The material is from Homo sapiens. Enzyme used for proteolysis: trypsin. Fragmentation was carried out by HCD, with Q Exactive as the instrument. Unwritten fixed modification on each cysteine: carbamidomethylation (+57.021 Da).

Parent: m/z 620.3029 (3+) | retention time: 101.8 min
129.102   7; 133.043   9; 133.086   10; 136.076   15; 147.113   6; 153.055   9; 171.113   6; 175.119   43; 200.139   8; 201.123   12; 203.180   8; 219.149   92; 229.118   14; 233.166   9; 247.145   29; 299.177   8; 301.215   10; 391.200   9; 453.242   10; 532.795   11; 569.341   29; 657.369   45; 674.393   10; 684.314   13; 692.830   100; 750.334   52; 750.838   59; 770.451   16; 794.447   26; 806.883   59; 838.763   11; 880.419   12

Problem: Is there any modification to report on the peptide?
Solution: No.

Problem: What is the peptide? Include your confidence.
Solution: VFLDCCNYITELRR - secure, 99%

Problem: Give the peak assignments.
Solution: 133.043 is imm C(cam), 136.076 is imm Y, 175.119 is y1+, 201.123 is int LD-CO, 219.149 is a2+, 229.118 is int LD, 247.145 is b2+, 391.200 is int NYI, 532.795 is y8++, 657.369 is y5-NH3+, 674.393 is y5+, 684.314 is y10-NH3++, 692.830 is y10++, 750.334 is y11++, 750.838 is y11++ 13C, 770.451 is y6-NH3+, 806.883 is y12++, 880.419 is y13++

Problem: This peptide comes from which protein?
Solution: Complement C3 (C3, P01024), residues 723 to 736.